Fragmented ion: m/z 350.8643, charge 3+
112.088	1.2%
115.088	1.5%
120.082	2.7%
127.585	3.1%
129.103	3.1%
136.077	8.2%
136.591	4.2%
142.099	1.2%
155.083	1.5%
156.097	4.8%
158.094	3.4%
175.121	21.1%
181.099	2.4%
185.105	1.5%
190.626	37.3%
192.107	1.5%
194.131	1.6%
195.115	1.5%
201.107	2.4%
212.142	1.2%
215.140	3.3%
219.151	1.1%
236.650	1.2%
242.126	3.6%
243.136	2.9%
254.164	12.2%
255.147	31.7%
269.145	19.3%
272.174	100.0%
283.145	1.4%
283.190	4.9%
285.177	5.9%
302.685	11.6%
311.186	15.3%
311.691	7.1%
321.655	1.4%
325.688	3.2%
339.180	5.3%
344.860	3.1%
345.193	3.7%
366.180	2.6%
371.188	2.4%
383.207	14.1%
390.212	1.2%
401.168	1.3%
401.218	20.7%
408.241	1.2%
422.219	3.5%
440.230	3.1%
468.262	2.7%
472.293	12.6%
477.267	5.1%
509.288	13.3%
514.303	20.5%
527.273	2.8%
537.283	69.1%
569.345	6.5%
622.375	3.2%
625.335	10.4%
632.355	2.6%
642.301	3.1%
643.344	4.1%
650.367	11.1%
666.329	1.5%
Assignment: PRGPEIEPR
Conf.: near certain
Elemental formula: C45H75N15O14 | Mass error: +8.8 ppm | Explained intensity: 75% | Cleavages seen: 8 of 8 | From protein: Spermine oxidase (SMOX, Q9NWM0) | Location: 273-281 | Protein's organism: Homo sapiens | Measured neutral mass: 1049.571 Da | Residues the ladder does not order: none
Annotation:
- 175.121: y1 +R
- 272.174: y2 +P
- 136.591: y2²⁺
- 401.218: y3 +E
- 514.303: y4 +I
- 643.344: y5 +E
- 477.267: y8²⁺ +RGP
- 254.164: b2 +PR
- 127.585: b2²⁺
- 311.186: b3 +G
- 156.097: b3²⁺
- 408.241: b4 +P
- 537.283: b5 +E
- 269.145: b5²⁺
- 650.367: b6 +I
- 325.688: b6²⁺
- 390.212: b7²⁺ +E
- 158.094: y1-NH3
- 255.147: y2-NH3
- 383.207: y3-H2O
- 192.107: y3-H2O²⁺
- 625.335: y5-H2O
- 468.262: y8-H2O²⁺
- 632.355: b6-H2O
- 283.190: a3
- 509.288: a5
- 622.375: a6
- 344.860: p-H2O³⁺
- 155.083: int GP
- 215.140: int EI-CO
- 243.136: int EI
- 440.230: int RGPE
- 112.088: R-NH3 immonium
- 345.193: p-H2O³⁺ isotope

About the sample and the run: The sample is from Homo sapiens. Digestion was done with trypsin. Fragmentation | HCD.